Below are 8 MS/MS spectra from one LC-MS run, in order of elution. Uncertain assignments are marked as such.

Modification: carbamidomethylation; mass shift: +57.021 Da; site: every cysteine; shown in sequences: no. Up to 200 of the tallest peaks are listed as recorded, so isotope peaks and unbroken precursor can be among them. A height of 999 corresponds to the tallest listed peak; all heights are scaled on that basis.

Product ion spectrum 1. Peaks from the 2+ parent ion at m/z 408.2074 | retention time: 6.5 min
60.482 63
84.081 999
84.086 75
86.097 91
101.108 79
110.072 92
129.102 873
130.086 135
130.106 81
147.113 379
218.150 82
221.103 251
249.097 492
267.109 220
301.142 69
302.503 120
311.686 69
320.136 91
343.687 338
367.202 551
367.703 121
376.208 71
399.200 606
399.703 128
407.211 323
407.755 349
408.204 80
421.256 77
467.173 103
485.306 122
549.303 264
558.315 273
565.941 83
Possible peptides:
1. EHAM(ox)LAK	85%
2. anything else	15%
Explained intensity: 69% | Neutral mass: 814.400 Da | Order not shown by the fragments: A3-L5
Matched peaks:
m/z 84.081: imm K-NH3
m/z 86.097: imm L/I
m/z 101.108: imm K
m/z 110.072: imm H
m/z 129.102: y1-H2O
m/z 130.086: y1-NH3
m/z 130.106: y1-H2O 13C
m/z 147.113: y1
m/z 218.150: y2
m/z 249.097: b2-H2O
m/z 267.109: b2
m/z 311.686: y6-CH4SO++
m/z 320.136: b3-H2O
m/z 343.687: y6++
m/z 376.208: prec-CH4SO++
m/z 399.200: prec-H2O++
m/z 399.703: prec-H2O++ 13C
m/z 467.173: b4-H2O
m/z 485.306: y5-CH4SO
m/z 549.303: y5

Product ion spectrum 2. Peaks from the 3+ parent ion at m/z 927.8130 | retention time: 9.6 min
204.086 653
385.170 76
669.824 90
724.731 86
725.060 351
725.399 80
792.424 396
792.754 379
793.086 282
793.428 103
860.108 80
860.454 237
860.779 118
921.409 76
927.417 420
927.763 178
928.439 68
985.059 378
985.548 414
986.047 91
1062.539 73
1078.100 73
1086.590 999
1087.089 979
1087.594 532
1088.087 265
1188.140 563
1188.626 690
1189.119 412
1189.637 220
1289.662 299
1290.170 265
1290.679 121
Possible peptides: not identified
Neutral mass: 2780.417 Da

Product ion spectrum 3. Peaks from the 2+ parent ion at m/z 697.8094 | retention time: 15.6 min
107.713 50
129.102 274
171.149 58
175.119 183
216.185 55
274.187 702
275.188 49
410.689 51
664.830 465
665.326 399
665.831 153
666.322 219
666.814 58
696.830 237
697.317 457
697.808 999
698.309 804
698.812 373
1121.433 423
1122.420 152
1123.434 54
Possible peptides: no confident match
Neutral mass: 1393.604 Da

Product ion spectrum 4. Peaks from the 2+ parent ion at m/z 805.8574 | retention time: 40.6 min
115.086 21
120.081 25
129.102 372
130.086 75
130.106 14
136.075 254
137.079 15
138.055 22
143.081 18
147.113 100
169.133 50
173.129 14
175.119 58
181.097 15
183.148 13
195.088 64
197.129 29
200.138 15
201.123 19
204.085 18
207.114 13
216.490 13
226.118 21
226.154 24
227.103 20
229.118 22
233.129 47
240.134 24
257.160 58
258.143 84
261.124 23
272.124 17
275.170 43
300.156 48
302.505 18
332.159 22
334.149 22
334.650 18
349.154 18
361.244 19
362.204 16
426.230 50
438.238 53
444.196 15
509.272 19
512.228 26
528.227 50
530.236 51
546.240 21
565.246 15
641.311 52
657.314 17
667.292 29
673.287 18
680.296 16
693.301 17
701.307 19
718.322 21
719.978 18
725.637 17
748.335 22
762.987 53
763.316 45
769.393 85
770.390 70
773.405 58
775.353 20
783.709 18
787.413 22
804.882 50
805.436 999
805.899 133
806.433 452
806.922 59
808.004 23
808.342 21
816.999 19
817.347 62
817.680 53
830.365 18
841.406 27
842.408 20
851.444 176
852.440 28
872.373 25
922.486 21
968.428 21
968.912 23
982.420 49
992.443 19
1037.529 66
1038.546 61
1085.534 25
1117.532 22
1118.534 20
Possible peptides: no confident match
Neutral mass: 1609.700 Da

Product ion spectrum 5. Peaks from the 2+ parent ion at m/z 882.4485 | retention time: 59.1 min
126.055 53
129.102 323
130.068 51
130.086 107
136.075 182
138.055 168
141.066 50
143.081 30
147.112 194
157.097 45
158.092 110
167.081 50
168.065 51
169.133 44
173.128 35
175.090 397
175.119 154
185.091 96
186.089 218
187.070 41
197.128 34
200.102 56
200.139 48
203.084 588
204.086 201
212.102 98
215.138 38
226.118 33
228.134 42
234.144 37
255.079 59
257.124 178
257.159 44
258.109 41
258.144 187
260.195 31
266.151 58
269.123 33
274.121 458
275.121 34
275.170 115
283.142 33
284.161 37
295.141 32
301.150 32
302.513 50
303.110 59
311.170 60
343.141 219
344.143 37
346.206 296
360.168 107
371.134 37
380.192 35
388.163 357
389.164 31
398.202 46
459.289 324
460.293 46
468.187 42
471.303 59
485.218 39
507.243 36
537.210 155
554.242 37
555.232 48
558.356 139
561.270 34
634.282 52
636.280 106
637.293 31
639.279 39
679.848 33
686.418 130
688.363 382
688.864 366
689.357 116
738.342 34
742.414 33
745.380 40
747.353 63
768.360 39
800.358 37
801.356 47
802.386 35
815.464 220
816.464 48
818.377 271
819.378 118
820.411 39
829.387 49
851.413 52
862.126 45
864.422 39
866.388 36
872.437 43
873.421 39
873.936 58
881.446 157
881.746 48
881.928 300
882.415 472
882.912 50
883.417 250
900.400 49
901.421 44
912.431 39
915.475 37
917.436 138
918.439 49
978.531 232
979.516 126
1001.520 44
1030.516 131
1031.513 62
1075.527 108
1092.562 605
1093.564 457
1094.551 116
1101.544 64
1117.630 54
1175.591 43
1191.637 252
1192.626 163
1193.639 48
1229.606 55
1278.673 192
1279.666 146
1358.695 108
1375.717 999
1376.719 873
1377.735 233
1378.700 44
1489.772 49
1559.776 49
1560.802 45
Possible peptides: unknown
Neutral mass: 1762.882 Da

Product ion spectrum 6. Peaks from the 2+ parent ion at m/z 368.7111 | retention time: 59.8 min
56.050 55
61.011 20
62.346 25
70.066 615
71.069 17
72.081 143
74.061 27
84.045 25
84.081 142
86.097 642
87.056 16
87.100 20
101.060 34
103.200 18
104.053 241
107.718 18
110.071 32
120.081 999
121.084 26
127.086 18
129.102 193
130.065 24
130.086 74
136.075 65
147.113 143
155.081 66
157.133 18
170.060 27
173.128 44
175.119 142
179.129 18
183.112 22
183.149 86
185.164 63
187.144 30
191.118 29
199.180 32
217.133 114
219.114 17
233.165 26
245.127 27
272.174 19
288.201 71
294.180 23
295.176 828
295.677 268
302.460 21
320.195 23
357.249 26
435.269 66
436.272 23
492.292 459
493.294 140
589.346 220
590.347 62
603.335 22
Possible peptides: not identified
Neutral mass: 735.408 Da

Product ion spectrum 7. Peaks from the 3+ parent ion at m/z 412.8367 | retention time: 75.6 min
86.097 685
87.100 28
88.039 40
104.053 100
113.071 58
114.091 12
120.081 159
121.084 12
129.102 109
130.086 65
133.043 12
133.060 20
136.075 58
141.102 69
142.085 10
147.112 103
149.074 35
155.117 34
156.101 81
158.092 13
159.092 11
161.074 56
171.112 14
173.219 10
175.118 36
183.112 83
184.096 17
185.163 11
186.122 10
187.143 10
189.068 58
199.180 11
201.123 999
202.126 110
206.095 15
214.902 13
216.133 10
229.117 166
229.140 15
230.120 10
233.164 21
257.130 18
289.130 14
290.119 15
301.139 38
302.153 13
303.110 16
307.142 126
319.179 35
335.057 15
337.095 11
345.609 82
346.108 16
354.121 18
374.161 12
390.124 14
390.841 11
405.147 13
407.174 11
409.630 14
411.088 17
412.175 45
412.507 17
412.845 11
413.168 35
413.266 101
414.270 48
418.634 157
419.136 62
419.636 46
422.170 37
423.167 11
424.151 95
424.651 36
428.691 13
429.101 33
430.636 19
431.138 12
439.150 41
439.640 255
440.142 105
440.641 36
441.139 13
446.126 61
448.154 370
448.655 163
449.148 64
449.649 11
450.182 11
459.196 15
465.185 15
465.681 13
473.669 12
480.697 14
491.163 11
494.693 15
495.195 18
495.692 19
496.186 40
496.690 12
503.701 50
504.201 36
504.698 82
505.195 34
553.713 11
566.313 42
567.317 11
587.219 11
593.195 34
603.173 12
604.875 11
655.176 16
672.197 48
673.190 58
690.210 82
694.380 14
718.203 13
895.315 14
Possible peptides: no reliable match
Neutral mass: 1235.488 Da

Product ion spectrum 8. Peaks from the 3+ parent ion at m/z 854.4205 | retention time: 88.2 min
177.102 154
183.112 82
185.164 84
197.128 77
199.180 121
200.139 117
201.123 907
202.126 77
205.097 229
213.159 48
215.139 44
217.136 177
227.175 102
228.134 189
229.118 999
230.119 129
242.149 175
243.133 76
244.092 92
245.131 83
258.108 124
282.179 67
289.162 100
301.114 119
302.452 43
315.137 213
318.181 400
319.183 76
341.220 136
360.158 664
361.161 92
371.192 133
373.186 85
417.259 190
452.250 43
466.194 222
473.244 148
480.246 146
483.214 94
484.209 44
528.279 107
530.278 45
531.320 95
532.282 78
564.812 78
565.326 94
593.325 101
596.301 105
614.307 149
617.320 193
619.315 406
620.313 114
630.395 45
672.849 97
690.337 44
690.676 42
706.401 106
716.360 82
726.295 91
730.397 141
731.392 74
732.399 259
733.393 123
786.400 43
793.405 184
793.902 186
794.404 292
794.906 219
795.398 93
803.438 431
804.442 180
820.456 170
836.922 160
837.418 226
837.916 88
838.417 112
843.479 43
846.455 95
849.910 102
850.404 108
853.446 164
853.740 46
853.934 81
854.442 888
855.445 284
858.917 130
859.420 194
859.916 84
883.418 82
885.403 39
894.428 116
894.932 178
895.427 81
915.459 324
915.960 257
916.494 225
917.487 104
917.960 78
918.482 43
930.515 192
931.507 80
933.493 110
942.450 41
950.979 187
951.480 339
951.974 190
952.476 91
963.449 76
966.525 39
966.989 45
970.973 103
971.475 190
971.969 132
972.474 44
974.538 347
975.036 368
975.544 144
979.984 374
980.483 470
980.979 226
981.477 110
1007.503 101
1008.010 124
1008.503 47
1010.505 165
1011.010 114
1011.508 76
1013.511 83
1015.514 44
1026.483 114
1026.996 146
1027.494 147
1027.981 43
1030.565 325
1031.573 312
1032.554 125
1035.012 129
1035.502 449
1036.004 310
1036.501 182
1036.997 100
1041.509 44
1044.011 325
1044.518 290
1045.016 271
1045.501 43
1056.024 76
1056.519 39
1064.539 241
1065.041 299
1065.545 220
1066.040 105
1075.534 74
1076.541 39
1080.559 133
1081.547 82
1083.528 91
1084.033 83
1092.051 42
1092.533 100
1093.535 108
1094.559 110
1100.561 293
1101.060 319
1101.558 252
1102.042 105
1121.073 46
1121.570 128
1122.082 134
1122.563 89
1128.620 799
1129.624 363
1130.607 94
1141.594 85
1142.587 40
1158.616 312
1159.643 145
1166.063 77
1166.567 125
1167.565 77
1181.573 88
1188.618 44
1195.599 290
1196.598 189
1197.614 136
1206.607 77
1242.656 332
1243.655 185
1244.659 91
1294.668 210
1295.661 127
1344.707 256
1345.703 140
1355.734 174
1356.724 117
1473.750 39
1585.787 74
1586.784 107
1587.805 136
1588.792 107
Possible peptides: unassigned
Neutral mass: 2560.240 Da
Several fragments fit a peptide of similar m/z: GFLINLIDSPGHVDFSSEVTAALR, 3+, precursor 853.44. Ions: b2 205.097, b3 318.181, y6 630.395, y9 933.493, y11 1195.599, y12 1294.668, y15 1585.787

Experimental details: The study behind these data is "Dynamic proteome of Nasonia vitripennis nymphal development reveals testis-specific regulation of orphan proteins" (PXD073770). Source organism: Nasonia vitripennis. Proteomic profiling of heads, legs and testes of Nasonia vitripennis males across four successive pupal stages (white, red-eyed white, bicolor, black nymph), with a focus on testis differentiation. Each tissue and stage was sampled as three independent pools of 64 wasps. Cleavage enzyme: trypsin. Tandem mass spectra were obtained on Q Exactive HF.